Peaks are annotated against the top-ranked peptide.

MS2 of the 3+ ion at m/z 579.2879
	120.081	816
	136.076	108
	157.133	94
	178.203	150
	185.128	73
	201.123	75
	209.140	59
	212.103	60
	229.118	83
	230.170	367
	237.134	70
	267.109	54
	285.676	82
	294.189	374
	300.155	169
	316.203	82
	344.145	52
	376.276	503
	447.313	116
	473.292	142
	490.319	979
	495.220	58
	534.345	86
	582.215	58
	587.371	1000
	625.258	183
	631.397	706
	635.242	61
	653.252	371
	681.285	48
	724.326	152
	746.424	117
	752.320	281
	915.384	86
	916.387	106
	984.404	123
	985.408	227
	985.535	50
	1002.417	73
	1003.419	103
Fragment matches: 376.276: y1 | 490.319: y2 | 587.371: y3 | 294.189: y3²⁺ | 653.252: b6 | 752.320: b7 | 915.384: b8 | 1002.417: b9 | 473.292: y2-NH3 | 285.676: y3-NH3²⁺ | 635.242: b6-H2O | 984.404: b9-H2O | 625.258: a6 | 724.326: a7 | 209.140: HV-CO internal | 212.103: PN internal | 237.134: HV internal | 267.109: EH internal | 495.220: EEHV internal | 120.081: Imm-F | 136.076: Imm-Y | 230.170: tag ion
Candidate: AGEEEHVYSFPNK[TMT6plex], probability 0.99
Formula: C75[13C]4H115N18[15N]O25; Matched intensity: 71%; Backbone bonds with an ion: 7 of 12; Taxon: Mus musculus; Neutral mass: 1734.842 Da; Order not shown by the fragments: A1-H6

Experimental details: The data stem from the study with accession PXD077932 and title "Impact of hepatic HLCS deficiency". Material from Mus musculus was analysed. Sample details: run type: fraction series; material: liver; genotype: Hlcs floxed; time: 24 h fasted; tmt mix: eGFP-injected control and iCre-injected Hlcs liver knockout; fraction: 23. Cleaved with trypsin. Fragment spectra were generated by HCD and measured on Orbitrap Fusion Lumos.